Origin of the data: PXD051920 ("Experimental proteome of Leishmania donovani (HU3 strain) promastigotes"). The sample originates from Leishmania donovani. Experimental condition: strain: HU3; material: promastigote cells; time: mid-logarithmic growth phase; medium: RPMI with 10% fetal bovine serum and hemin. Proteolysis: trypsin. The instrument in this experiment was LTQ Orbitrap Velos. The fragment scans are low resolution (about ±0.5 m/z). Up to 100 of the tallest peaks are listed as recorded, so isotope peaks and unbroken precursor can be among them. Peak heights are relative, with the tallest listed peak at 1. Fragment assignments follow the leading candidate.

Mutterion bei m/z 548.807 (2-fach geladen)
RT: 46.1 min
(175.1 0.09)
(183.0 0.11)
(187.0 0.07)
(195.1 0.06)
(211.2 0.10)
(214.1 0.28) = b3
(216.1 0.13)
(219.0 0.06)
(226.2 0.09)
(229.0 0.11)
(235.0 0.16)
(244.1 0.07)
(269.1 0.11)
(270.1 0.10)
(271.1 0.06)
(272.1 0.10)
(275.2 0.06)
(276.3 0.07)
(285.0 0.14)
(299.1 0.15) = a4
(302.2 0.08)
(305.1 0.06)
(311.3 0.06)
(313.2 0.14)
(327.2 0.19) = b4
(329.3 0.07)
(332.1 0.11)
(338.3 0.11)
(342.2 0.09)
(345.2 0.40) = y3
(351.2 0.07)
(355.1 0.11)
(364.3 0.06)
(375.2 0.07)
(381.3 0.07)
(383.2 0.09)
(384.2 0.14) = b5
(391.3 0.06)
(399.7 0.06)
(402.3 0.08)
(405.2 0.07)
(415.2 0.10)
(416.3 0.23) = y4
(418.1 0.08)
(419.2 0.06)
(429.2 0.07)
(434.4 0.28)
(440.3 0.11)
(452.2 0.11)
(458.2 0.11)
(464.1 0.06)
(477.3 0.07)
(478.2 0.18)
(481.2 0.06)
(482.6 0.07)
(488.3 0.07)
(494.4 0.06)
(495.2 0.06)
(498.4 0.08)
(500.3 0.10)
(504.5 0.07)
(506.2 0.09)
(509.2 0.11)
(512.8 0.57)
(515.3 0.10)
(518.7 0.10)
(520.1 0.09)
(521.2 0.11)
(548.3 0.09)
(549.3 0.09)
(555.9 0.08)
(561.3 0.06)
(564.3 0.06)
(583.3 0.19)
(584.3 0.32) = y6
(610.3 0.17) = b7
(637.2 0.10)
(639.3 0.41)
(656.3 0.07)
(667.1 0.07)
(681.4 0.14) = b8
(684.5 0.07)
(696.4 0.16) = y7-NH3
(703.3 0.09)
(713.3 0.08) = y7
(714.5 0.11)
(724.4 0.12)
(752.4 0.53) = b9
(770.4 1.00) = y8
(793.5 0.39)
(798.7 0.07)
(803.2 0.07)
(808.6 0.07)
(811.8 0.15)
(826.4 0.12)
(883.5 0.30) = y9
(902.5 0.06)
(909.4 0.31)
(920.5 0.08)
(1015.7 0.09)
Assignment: AAAIGEPAAPTK
P(correct): 99%
Formula: C48H81N13O16 | Monoisotopic mass: 1095.5924 Da | Matched intensity: 31% | Backbone bonds with an ion: 7 of 11